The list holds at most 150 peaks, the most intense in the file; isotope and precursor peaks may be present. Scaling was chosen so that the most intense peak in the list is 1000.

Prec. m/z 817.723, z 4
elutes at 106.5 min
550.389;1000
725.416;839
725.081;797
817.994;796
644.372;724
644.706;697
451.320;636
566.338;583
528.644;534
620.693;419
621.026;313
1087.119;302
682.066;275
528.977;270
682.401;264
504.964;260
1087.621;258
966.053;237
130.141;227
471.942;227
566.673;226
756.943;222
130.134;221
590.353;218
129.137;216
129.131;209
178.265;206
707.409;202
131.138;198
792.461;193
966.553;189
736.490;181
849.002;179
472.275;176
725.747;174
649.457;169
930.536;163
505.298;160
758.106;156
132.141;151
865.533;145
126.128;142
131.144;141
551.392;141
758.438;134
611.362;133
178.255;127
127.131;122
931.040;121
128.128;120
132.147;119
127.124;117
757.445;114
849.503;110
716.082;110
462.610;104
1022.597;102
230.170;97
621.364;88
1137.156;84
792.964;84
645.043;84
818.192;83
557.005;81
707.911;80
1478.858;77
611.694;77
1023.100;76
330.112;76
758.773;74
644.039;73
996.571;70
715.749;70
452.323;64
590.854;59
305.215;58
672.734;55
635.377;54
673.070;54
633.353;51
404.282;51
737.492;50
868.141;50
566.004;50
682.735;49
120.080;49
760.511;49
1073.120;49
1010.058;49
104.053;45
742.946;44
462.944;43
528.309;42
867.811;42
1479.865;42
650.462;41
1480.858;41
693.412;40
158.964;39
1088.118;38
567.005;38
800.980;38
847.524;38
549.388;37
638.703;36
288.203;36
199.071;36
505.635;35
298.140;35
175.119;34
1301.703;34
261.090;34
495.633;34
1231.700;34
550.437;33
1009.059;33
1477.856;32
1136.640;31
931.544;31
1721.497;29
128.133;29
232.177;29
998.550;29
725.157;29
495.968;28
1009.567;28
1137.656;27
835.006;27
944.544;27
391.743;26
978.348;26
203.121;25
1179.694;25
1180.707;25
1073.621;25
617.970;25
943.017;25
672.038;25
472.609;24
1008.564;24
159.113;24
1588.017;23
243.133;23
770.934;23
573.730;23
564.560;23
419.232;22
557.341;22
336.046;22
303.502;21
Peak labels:
- 104.053: Imm-M
- 126.128: tag reporter
- 127.124: tag reporter
- 127.131: tag reporter
- 128.128: tag reporter
- 128.133: tag reporter
- 129.131: tag reporter
- 129.137: tag reporter
- 130.134: tag reporter
- 130.141: tag reporter
- 131.138: tag reporter
- 131.144: tag reporter
- 132.141: tag reporter
- 132.147: tag reporter
- 243.133: int. LE
- 261.090: int. ME
- 305.215: whole tag
- 404.282: b1
- 419.232: int. ALYA
- 451.320: y1
- 452.323: y1 13C
- 471.942: b7+++
- 472.275: b7+++ 13C
- 472.609: b7+++ 13C2
- 504.964: b8+++
- 505.298: b8+++ 13C
- 505.635: b8+++ 13C2
- 528.644: b9+++
- 528.977: b9+++ 13C
- 550.389: y2
- 551.392: y2 13C
- 566.338: b10+++
- 566.673: b10+++ 13C
- 567.005: b10+++ 13C2
- 590.353: b5++
- 590.854: b5++ 13C
- 620.693: b11+++
- 621.026: b11+++ 13C
- 621.364: b11+++ 13C2
- 633.353: b3
- 644.372: b12+++
- 644.706: b12+++ 13C
- 645.043: b12+++ 13C2
- 649.457: y3
- 650.462: y3 13C
- 682.066: b13+++
- 682.401: b13+++ 13C
- 682.735: b13+++ 13C2
- 707.409: b7++
- 707.911: b7++ 13C
- 725.081: b14+++
- 725.416: b14+++ 13C
- 725.747: b14+++ 13C2
- 736.490: y4
- 737.492: y4 13C
- 756.943: b8++
- 757.445: b8++ 13C
- 758.106: b15+++
- 758.438: b15+++ 13C
- 758.773: b15+++ 13C2
- 792.461: b9++
- 792.964: b9++ 13C
- 847.524: y5-H2O
- 849.002: b10++
- 849.503: b10++ 13C
- 865.533: y5
- 930.536: b11++
- 931.040: b11++ 13C
- 931.544: b11++ 13C2
- 966.053: b12++
- 966.553: b12++ 13C
- 996.571: y6
- 1022.597: b13++
- 1023.100: b13++ 13C
- 1087.119: b14++
- 1087.621: b14++ 13C
- 1088.118: b14++ 13C2
- 1179.694: b5
- 1180.707: b5 13C
- 1301.703: b18-NH3++
Best match: [TMTpro]-VNDK[TMTpro]NPHVALYALEVMESVVK[TMTpro] (0.99)
Modified residues: a TMTpro tag on the N-terminus, a TMTpro tag on K4 and a TMTpro tag on K21
Chemical formula: C129[13C]21H246N30[15N]6O41S
Intensity explained: 79%
Organism: Mus musculus
Observed mass: 3266.863 Da
Residues the ladder does not order: N2-D3, K4-N5, P6-H7

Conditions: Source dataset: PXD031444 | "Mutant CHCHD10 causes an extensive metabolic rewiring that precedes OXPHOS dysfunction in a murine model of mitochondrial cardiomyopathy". The analysed material came from Mus musculus. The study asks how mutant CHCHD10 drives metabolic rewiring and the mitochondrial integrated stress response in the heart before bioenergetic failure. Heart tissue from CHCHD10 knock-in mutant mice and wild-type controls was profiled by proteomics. Conditions of this sample: material: heart. Protease used: trypsin. Run on Orbitrap Fusion Lumos, fragmented with HCD.